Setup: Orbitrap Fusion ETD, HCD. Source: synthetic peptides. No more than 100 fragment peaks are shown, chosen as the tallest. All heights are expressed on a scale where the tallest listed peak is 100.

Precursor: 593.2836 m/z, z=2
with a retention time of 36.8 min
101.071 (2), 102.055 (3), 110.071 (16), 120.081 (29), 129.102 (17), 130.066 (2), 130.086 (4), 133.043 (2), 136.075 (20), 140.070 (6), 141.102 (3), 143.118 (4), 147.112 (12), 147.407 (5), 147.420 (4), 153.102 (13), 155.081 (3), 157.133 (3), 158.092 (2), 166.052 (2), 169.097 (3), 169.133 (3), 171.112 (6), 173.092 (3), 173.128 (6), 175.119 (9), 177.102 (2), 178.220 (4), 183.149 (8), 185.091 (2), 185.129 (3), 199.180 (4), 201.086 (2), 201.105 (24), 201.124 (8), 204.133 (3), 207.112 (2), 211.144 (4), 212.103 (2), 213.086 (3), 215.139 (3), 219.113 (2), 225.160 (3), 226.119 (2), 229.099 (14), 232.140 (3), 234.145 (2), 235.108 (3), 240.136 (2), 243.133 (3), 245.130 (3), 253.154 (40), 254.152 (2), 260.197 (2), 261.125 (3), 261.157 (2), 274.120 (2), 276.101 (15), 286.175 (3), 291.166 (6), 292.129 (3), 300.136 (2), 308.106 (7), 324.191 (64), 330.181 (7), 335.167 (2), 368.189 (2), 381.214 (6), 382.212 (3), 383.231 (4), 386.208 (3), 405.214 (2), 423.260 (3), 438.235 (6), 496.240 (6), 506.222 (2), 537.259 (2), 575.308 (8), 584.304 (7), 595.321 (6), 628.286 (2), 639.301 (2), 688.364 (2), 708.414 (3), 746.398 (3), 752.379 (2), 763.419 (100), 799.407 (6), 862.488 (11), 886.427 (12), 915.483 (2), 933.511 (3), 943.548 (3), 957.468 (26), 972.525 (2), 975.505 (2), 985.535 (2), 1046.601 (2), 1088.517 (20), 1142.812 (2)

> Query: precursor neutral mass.
A neutral mass of 1184.553 Da follows from (m/z − 1.00728) × 2.

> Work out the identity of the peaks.
147.112 (y1 +K), 234.145 (y2 +S), 381.214 (y3 +F), 496.240 (y4 +D), 595.321 (y5 +V), 799.407 (y7 +GF), 886.427 (y8 +S), 957.468 (y9 +A), 1088.517 (y10 +M), 229.099 (b2 +PM), 300.136 (b3 +A), 129.102 (y1-H2O), 130.086 (y1-NH3), 201.105 (a2), 274.120 (int(SGF-H2O)), 292.129 (int(SGF)), 120.081 (immonium F)

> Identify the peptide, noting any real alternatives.
PMASGFVDFSK (99%)

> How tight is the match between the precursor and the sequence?
The mass error is -0.8 ppm, as the calculated m/z is 593.2841.

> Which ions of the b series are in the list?
b2 and b3.